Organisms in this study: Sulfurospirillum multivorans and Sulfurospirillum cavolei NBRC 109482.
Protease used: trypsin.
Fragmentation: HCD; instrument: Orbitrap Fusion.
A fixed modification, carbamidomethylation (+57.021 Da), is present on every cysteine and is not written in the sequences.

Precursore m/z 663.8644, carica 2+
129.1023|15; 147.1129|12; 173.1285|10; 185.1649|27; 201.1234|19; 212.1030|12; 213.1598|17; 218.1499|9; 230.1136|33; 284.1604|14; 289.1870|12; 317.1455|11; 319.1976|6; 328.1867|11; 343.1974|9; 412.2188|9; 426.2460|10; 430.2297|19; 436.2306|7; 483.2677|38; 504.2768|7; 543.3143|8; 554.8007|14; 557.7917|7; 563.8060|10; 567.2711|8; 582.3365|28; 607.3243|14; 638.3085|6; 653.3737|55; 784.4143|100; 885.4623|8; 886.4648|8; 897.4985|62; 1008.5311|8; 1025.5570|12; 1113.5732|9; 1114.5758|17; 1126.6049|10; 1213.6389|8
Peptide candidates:
  LSTQLMAVGHAAK (confidence 99%)
Modifications: none
Chemical formula: C57H99N17O17S
Mass error: +1.3 ppm
Explained intensity: 80%
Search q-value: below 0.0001
Organism: Sulfurospirillum multivorans
Precursor neutral mass: 1325.714 Da
Stretches of unproven order: none
Peak labels: 129.1023 y1-H2O, 147.1129 y1, 173.1285 a2, 201.1234 b2, 212.1030 TQ-H2O internal, 218.1499 y2, 230.1136 TQ internal, 284.1604 b3-H2O, 289.1870 y3, 317.1455 STQ internal, 343.1974 TQL internal, 412.2188 b4-H2O, 426.2460 y4, 430.2297 b4, 483.2677 y5, 543.3143 b5, 554.8007 y11-H2O++, 563.8060 y11++, 582.3365 y6, 607.3243 y12++, 653.3737 y7, 784.4143 y8, 897.4985 y9, 1008.5311 y10-NH3, 1025.5570 y10, 1126.6049 y11, 1213.6389 y12